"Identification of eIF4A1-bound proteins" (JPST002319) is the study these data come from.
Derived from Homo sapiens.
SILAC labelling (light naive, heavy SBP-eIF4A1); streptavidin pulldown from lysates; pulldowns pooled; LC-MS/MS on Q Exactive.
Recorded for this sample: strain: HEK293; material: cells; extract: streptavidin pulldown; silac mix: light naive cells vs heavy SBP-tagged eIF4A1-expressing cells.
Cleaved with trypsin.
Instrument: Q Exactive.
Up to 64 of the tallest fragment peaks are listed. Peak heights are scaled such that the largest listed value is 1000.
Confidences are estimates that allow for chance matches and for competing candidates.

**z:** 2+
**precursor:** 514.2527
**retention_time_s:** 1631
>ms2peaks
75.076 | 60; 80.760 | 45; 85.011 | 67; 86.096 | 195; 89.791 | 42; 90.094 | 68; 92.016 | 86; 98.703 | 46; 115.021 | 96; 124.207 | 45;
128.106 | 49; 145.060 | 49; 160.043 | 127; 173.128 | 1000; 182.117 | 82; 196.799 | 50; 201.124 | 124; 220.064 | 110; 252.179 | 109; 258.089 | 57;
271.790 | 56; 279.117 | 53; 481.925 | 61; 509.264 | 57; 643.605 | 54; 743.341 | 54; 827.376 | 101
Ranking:
1) SLSGSSPC(cam)PK(+8) (40%)
Fragment assignments: 86.096 is imm. L/I, 145.060 is int. SG, 173.128 is a2, 201.124 is b2, 252.179 is y2, 258.089 is int. PC(cam), 509.264 is y4, 827.376 is y8